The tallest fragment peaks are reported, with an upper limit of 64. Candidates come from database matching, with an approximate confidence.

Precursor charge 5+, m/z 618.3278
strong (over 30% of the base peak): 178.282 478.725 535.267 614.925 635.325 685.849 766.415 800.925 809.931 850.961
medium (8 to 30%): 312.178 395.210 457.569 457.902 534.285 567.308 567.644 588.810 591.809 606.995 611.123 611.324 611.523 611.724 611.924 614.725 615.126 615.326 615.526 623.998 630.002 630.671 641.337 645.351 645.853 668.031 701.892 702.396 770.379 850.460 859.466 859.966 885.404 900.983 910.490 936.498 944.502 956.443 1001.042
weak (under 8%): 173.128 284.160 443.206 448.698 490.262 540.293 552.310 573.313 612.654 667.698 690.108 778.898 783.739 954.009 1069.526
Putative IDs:
1. GAAIVVNRHEEILESVTSLLADEDTLHR (prob. 99%)
Modified residues: none
Molecular formula: C132H219N39O46
Intensity explained: 73%
Interpreted peaks: [(685.849, "y12++"), (800.925, "b15-H2O++"), (535.267, "y9++"), (809.931, "b15++"), (635.325, "y11++"), (478.725, "y8++"), (614.925, "p-NH3^5"), (850.961, "b16-H2O++ M+1"), (766.415, "b14++"), (615.126, "p-NH3^5 M+1"), (645.853, "b12++ M+1"), (850.460, "b16-H2O++"), (885.404, "y7"), (606.995, "b17+++"), (645.351, "b12++"), (591.809, "y10++"), (956.443, "y8"), (615.326, "p-NH3^5 M+2"), (702.396, "b13++ M+1"), (615.526, "p-NH3^5 M+3"), (900.983, "b17-H2O++"), (457.902, "y12+++ M+1"), (457.569, "y12+++"), (701.892, "b13++"), (859.966, "b16++ M+1"), (1001.042, "b19-H2O++"), (944.502, "b18-H2O++"), (614.725, "p-H2O^5"), (312.178, "y2"), (859.466, "b16++"), (770.379, "y6"), (588.810, "b11++"), (641.337, "y5"), (1069.526, "y9"), (778.898, "y14++"), (540.293, "b15+++"), (443.206, "y7++"), (573.313, "b16+++")]

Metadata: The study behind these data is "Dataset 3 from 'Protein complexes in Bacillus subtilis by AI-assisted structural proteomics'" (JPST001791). The sample was obtained from Bacillus subtilis subsp. subtilis str. 168. The digestion used trypsin. Data were collected on Orbitrap Fusion Lumos.